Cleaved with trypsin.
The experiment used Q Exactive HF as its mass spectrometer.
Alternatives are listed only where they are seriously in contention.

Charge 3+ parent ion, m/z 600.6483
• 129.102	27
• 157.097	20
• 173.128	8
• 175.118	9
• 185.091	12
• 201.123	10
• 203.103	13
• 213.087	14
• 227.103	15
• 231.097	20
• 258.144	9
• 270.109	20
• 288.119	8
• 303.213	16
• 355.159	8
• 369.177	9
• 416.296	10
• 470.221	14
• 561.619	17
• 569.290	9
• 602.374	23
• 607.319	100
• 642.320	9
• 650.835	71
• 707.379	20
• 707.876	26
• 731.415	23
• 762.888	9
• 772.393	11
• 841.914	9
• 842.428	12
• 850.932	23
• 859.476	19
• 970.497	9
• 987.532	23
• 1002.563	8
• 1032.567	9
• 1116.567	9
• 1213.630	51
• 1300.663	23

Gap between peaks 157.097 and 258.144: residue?
The spacing comes out at 101.047. That corresponds to threonine (T), residue mass 101.048.

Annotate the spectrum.
303.213 = y2 +RK, 416.296 = y3 +I, 602.374 = y4 +W, 731.415 = y5 +E, 859.476 = y6 +Q, 987.532 = y7 +Q, 1116.567 = y8 +E, 1213.630 = y9 +P, 607.319 = y9²⁺, 1300.663 = y10 +S, 650.835 = y10²⁺, 707.379 = y11²⁺ +L, 850.932 = y14²⁺ +GTE, 157.097 = b2 +VG, 258.144 = b3 +T, 970.497 = y7-NH3, 642.320 = y10-NH3²⁺, 762.888 = y12-H2O²⁺, 842.428 = y14-NH3²⁺, 369.177 = b4-H2O, 569.290 = b6-H2O, 129.102 = a2, 173.128 = int(LS-CO), 185.091 = int(SP), 201.123 = int(LS), 203.103 = int(TE-CO), 213.087 = int(TE-H2O), 227.103 = int(PE), 231.097 = int(TE), 270.109 = int(GTE-H2O), 288.119 = int(GTE), 355.159 = int(PEQ), 707.876 = y11²⁺+i

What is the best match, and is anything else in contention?
VGTELSPEQQEWIRK
Certainty: 0.99

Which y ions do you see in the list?
y2, y3, y4, y5, y6, y7, y8, y9, y10, y11 and y14.

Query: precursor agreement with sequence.
The calculated m/z is 600.6477, so the error is +0.9 ppm.